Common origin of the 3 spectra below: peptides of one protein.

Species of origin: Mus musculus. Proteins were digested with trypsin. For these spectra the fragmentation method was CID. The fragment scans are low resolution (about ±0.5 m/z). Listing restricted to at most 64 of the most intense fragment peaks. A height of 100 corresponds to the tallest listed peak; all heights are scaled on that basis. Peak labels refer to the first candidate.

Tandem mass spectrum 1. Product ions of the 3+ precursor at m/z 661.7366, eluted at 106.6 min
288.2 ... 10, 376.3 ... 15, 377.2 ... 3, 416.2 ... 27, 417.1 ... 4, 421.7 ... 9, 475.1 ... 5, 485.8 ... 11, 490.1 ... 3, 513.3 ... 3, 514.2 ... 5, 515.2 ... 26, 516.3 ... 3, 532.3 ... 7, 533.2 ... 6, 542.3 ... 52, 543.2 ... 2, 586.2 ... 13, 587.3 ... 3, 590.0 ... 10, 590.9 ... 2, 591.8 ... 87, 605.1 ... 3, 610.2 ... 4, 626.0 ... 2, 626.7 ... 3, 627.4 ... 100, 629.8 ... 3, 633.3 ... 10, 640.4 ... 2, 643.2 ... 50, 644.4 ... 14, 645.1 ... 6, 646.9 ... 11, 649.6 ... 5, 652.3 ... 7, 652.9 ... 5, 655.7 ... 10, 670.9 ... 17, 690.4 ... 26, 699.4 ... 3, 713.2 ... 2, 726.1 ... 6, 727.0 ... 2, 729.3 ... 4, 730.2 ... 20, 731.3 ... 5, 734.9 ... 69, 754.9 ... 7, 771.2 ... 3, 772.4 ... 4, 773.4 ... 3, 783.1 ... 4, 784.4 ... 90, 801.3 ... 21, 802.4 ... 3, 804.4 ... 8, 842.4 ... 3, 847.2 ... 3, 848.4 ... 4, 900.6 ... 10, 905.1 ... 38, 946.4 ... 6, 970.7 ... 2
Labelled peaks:
mz,ion
288.2,y_2 +LR
416.2,y_3 +Q
515.2,y_4 +V
586.2,y_5 +A
643.2,y_6 +G
730.2,y_7 +S
801.3,y_8 +A
900.6,y_9 +V
490.1,b_2 +[TMT6plex]-IF
729.3,b_5 +PAA
842.4,b_6 +L
421.7,b_6^2
485.8,b_7^2 +Q
542.3,b_8^2 +L
591.8,b_9^2 +V
627.4,b_10^2 +A
670.9,b_11^2 +S
734.9,b_13^2 +GA
784.4,b_14^2 +V
905.1,b_16^2 +QL
640.4,b_4-H2O
655.7,p-H2O^3
417.1,y_3 M+1
516.3,y_4 M+1
644.4,y_6 M+1
731.3,y_7 M+1
802.4,y_8 M+1
Top hit: [TMT6plex]-IFPAALQLVASGAVQLR [very strong]

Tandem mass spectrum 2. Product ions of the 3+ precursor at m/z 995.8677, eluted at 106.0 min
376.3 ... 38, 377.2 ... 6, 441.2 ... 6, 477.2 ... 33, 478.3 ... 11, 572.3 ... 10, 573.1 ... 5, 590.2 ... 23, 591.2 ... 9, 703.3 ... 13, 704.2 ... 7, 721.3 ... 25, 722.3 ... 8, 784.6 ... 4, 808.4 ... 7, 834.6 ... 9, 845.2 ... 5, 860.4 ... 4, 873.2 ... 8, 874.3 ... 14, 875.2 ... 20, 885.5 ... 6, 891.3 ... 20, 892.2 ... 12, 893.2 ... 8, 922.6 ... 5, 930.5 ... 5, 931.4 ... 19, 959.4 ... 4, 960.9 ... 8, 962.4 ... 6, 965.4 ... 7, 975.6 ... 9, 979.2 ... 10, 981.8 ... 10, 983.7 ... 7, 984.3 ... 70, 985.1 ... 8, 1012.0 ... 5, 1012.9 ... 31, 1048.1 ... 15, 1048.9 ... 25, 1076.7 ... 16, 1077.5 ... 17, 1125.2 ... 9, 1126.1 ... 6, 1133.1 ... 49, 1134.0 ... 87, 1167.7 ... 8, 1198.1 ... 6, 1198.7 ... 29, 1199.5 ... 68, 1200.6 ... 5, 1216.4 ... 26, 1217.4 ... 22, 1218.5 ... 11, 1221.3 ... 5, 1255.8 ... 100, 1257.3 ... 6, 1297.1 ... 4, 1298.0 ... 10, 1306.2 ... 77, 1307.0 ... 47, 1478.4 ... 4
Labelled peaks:
mz,ion
376.3,y_1 +K[TMT6plex]
477.2,y_2 +T
590.2,y_3 +L
721.3,y_4 +M
891.3,y_6 +GI
962.4,y_7 +A
885.5,y_14^2
703.3,b_5
959.4,b_7 +QQ
1216.4,b_10 +EGA
874.3,b_15^2
1012.9,b_17^2 +LY
1048.1,b_18^2 +A
1076.7,b_19^2 +G
1133.1,b_20^2 +I
572.3,b_4 or y_3-H2O
931.4,b_16^2 or a_7
1198.7,b_21^2 or y_20-H2O^2
377.2,y_1 M+1
478.3,y_2 M+1
591.2,y_3 M+1
722.3,y_4 M+1
892.2,y_6 M+1
1217.4,b_10 M+1
Top hit: [TMT6plex]-AVDGMQQEGAPYTGILYAGIMLTK[TMT6plex] [very strong]

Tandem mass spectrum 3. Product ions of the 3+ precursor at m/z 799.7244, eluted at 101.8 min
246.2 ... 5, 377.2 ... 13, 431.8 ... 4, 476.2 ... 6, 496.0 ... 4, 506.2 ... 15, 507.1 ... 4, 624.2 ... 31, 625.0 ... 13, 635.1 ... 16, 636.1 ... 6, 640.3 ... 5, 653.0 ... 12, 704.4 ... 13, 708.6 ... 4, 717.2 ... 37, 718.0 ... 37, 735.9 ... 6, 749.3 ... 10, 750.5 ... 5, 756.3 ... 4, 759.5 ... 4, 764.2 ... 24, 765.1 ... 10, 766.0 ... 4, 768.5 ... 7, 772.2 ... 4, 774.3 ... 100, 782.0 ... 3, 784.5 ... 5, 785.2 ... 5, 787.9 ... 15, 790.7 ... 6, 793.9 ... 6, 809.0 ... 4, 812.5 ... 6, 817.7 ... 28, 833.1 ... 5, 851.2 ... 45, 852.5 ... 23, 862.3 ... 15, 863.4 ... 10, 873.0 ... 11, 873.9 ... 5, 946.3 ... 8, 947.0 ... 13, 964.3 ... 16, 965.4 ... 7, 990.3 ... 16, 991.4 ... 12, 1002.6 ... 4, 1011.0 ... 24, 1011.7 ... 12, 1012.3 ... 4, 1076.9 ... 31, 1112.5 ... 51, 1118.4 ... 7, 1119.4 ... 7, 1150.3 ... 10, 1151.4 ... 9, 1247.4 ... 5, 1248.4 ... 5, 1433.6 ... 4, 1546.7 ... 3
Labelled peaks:
mz,ion
246.2,y_2 +AR
377.2,y_3 +M
506.2,y_4 +E
635.1,y_5 +E
764.2,y_6 +E
851.2,y_7 +S
964.3,y_8 +L
1150.3,y_10 +GE
640.3,y_11^2 +E
704.4,y_12^2 +Q
768.5,y_13^2 +Q
476.2,b_2 +[TMT6plex]-VF
749.3,b_4 +SW
862.3,b_5 +L
990.3,b_6 +Q
1118.4,b_7 +Q
1247.4,b_8 +E
624.2,b_8^2
653.0,b_9^2 +G
1433.6,b_10 +E
717.2,b_10^2
1546.7,b_11 +L
774.3,b_11^2
817.7,b_12^2 +S
1011.0,b_15^2 +EEE
1076.9,b_16^2 +M
1112.5,b_17^2 +A
833.1,y_7-H2O
873.0,b_13-H2O^2
946.3,b_14^2 or y_8-H2O
793.9,p-H2O^3
507.1,y_4 M+1
636.1,y_5 M+1
765.1,y_6 M+1
863.4,b_5 M+1
965.4,y_8 M+1
991.4,b_6 M+1
1151.4,y_10 M+1
Top hit: [TMT6plex]-VFSWLQQEGELSEEEMAR [very strong]

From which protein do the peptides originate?
Trifunctional purine biosynthetic protein adenosine-3 (Gart, Q64737).

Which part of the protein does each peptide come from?
AVDGMQQEGAPYTGILYAGIMLTK (258-281), VFSWLQQEGELSEEEMAR (712-729), IFPAALQLVASGAVQLR (983-999).

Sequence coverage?
6% of the sequence (59 out of 1010 residues).